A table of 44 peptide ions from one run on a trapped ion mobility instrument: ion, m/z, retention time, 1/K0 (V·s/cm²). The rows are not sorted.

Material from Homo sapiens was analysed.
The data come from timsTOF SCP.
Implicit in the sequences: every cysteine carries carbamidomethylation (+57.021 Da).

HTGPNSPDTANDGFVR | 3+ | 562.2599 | 18.0 min | 0.843
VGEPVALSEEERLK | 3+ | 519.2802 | 27.6 min | 0.844
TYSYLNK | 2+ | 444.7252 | 17.4 min | 0.774
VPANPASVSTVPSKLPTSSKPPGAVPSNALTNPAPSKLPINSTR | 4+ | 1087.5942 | 38.0 min | 1.210
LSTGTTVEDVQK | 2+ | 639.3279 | 18.5 min | 0.932
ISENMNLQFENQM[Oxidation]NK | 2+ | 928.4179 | 30.3 min | 1.099
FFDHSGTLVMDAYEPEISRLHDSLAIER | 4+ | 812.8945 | 49.1 min | 0.999
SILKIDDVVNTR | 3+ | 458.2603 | 34.6 min | 0.785
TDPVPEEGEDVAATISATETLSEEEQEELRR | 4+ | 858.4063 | 50.2 min | 1.047
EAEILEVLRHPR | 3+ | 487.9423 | 36.4 min | 0.766
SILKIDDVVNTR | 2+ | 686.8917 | 34.7 min | 1.022
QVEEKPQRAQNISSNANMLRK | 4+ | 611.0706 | 16.9 min | 0.870
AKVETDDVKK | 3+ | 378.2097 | 10.7 min | 0.685
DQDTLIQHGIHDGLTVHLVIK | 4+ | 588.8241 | 42.5 min | 0.846
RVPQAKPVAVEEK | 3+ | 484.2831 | 13.6 min | 0.883
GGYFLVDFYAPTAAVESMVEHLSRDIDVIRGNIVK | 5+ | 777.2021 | 64.2 min | 0.993
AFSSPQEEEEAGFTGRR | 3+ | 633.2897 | 23.5 min | 0.909
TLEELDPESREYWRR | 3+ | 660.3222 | 31.0 min | 0.873
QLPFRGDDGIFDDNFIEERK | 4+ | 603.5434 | 43.3 min | 0.875
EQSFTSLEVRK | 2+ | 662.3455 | 23.6 min | 0.972
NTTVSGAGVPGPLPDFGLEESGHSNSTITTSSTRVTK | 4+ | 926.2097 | 40.5 min | 1.108
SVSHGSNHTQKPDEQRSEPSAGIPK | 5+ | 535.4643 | 12.1 min | 0.890
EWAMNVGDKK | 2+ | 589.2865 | 21.4 min | 0.920
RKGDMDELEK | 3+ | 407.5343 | 12.1 min | 0.729
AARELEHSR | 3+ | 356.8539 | 10.4 min | 0.689
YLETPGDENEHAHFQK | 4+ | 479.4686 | 18.2 min | 0.786
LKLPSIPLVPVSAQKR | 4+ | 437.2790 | 43.5 min | 0.791
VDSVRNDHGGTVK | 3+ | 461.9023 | 10.8 min | 0.776
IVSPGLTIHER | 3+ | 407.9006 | 25.1 min | 0.761
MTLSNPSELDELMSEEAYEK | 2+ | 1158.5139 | 47.6 min | 1.279
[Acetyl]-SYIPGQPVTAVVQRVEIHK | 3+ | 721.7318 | 44.8 min | 0.940
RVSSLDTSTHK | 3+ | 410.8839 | 11.0 min | 0.732
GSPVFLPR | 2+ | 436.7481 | 30.9 min | 0.772
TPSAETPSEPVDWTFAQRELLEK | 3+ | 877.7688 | 45.6 min | 1.061
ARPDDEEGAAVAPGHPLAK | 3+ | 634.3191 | 17.3 min | 0.978
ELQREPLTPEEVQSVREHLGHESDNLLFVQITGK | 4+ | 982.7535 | 46.9 min | 1.086
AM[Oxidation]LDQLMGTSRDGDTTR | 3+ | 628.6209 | 26.8 min | 0.915
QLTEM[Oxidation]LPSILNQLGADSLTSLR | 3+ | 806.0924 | 61.3 min | 1.075
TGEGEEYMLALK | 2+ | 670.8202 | 36.3 min | 0.983
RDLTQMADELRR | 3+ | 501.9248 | 27.6 min | 0.806
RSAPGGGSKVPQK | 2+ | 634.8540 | 10.6 min | 0.924
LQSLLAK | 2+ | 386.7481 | 24.1 min | 0.742
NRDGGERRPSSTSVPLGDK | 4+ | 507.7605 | 13.7 min | 0.847
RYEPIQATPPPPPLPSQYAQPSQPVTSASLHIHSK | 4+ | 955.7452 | 37.4 min | 1.090